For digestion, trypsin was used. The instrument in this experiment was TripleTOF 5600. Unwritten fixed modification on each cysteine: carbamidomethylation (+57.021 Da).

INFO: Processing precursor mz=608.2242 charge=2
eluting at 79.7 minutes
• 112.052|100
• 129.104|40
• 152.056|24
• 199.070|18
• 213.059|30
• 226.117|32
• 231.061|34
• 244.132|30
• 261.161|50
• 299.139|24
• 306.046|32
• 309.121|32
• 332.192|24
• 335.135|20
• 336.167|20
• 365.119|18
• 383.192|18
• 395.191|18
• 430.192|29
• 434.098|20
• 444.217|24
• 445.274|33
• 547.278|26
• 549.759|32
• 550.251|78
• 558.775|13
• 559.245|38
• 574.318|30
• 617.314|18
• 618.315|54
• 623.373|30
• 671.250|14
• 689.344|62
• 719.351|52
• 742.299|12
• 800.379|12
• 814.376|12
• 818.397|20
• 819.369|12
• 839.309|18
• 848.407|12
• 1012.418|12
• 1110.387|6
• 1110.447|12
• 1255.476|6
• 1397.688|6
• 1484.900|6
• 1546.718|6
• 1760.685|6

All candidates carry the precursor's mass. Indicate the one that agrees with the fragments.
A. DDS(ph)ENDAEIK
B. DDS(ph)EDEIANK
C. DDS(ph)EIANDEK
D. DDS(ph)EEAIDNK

Option B. b and y ions matched to peaks: 3 for A, 5 for B, 3 for C and 3 for D.

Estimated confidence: 99%
Fragment ions:
689.344: y6
231.061: b2
445.274: y4
244.132: y2-NH3
574.318: y5
332.192: y3
336.167: y6-H2O²⁺
800.379: y7-H2O